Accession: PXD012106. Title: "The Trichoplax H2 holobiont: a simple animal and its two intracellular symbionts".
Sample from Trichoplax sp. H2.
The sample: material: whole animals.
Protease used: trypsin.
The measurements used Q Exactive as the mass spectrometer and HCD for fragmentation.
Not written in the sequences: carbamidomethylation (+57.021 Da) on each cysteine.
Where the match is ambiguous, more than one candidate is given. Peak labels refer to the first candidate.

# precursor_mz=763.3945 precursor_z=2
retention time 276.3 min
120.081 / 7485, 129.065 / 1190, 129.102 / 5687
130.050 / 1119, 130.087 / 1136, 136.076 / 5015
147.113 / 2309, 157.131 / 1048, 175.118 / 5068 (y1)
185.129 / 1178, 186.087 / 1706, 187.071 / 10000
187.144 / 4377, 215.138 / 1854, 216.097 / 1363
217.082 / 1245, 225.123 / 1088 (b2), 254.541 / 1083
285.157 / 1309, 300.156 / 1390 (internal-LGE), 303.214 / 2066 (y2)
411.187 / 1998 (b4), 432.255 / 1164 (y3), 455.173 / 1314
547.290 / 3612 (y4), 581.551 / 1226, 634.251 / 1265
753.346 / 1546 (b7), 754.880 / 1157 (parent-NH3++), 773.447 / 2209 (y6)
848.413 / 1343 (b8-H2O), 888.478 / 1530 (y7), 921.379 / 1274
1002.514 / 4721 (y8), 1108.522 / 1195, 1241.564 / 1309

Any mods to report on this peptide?
Yes. Modification entry: cyclisation to pyroglutamate on the N-terminus.

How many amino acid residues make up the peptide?
Its length is 13 residues.

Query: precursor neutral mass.
The expression (m/z − 1.00728) × 2 evaluates to 1524.774 Da.

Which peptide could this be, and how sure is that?
1) [-17.0265]-QLGEINDLLDEKR (0.99)

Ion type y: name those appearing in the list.
y1, y2, y3, y4, y6, y7 and y8.

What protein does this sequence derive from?
Tropomyosin (TRIADDRAFT_51860, B3RL32, Trichoplax adhaerens), residues 213 to 225.